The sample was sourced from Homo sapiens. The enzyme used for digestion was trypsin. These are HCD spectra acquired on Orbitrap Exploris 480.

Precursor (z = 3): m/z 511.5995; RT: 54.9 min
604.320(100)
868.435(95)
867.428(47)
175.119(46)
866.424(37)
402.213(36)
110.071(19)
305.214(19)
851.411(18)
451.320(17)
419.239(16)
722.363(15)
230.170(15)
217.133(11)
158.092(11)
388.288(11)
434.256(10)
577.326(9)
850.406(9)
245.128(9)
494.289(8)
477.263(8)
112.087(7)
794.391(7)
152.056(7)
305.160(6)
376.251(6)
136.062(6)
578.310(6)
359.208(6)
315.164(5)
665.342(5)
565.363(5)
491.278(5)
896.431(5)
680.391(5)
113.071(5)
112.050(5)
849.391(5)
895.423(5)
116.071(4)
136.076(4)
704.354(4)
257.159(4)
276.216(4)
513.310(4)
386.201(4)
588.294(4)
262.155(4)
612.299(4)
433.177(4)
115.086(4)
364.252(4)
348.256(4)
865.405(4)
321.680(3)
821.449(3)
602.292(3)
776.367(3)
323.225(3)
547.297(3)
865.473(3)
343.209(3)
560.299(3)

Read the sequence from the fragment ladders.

The 3+ precursor ion, m/z 511.5995, has neutral mass 1531.777 Da.

y ions, from the C-terminus, starting at water plus a proton (19.018):
y1 451.320: +432.302 = K(+304.21)
y2 565.363: +114.043 = N
y3 680.391: +115.028 = D
Difference between MH+ and the last y ion: 852.39 = a stretch that the mass alone does not identify

Here is the b series, read from the N-terminus and starting from a proton (1.007):
b1 434.256: +433.249 = E with the terminal +304.21
b2 491.278: +57.022 = G
b3 578.310: +87.032 = S
b4 665.342: +87.032 = S
b5 722.363: +57.021 = G

Between the cleavages of b 722.363 and y 680.391, by the precursor mass: 131.04 = M

The sequence assigned to this spectrum is (tmtpro)-EGSSGMDNK(tmtpro), and its computed mass is 1531.780 Da.

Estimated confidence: firm, 99%
Fragment assignments:
m/z 305.214: cleaved tag
m/z 451.320: y1
m/z 722.363: b5
m/z 434.256: b1
m/z 578.310: b3
m/z 665.342: b4
m/z 565.363: y2
m/z 491.278: b2
m/z 680.391: y3
m/z 704.354: b5-H2O
m/z 560.299: b3-H2O